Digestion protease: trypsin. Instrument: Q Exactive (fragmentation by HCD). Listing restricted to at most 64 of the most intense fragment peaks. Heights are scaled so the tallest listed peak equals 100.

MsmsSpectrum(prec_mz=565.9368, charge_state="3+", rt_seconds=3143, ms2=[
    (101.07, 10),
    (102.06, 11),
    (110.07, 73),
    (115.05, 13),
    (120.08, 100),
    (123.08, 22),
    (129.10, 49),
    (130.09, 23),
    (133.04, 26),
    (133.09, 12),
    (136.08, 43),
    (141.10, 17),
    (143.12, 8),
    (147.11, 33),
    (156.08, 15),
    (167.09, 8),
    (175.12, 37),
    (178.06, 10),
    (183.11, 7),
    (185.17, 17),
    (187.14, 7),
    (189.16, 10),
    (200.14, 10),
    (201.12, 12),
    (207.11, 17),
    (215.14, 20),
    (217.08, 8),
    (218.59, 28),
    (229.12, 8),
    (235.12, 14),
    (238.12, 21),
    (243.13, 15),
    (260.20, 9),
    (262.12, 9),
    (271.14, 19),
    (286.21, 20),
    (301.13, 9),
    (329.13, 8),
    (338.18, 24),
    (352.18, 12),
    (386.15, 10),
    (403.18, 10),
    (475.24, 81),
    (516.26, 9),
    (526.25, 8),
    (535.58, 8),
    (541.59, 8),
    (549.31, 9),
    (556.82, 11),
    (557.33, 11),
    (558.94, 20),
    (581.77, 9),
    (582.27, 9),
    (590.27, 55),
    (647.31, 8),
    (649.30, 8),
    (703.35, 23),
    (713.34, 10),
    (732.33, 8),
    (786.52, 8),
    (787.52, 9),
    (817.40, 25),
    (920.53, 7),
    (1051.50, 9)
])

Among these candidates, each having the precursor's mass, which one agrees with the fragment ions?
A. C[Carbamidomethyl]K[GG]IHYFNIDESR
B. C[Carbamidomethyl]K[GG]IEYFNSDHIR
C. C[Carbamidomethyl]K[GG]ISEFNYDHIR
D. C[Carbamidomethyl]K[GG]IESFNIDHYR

Answer: D
How many b and y ions match? 4 for A, 6 for B, 8 for C and 14 for D.

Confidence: 99%
Peak annotations:
120.08  immonium F
475.24  y3
110.07  immonium H
590.27  y4
136.08  immonium Y
175.12  y1
133.04  a1
817.40  y6
338.18  y2
703.35  y5
238.12  y3++
215.14  int(IE-CO)
243.13  int(IE)
352.18  y5++
201.12  int(ID-CO)
102.06  immonium E
386.15  b2-NH3
403.18  b2
516.26  b3
262.12  int(FN)
1051.50  y8
301.13  int(HY)
582.27  y9-H2O++ 13C
581.77  y9-H2O++
732.33  b5
647.31  y10++
217.08  int(ES)
229.12  int(ID)
526.25  y8++